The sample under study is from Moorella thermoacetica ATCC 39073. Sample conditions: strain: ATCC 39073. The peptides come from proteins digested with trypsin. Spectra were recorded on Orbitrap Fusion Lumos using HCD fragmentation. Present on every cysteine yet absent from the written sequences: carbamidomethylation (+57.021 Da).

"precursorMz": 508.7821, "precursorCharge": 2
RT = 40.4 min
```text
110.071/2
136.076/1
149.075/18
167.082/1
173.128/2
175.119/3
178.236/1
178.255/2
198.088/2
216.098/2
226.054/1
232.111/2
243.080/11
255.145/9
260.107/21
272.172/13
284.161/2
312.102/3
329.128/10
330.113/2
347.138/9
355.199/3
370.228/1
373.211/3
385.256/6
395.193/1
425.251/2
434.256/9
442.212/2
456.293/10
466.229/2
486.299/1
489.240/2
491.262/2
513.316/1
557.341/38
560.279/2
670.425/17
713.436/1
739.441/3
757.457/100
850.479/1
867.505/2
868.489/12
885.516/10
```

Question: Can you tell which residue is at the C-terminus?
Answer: Arginine, written R.

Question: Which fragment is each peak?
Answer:
y1+: 175.119
int QS-H2O: 198.088
int QS: 216.098
a2+: 232.111
b2-NH3+: 243.080
y2-NH3+: 255.145
b2+: 260.107
y2+: 272.172
b3-H2O+: 329.128
b3-NH3+: 330.113
b3+: 347.138
y7-H2O++: 370.228
int SITA: 373.211
y3+: 385.256
y8-H2O++: 434.256
b4-H2O+: 442.212
y4+: 456.293
y5+: 557.341
y6+: 670.425
y7-H2O+: 739.441
y7+: 757.457
y8-H2O+: 867.505
y8-NH3+: 868.489
y8+: 885.516

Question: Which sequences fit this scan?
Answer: MQSITAIPR
ID confidence: confident, 99%

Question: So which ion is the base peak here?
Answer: Peak m/z 757.457 -> y7+: the last 7 residues (SITAIPR), charge 1+.

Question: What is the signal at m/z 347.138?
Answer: The ion at m/z 347.138 is b3+, corresponding to the first 3 residues (MQS), charge 1+.

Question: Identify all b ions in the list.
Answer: b2 and b3.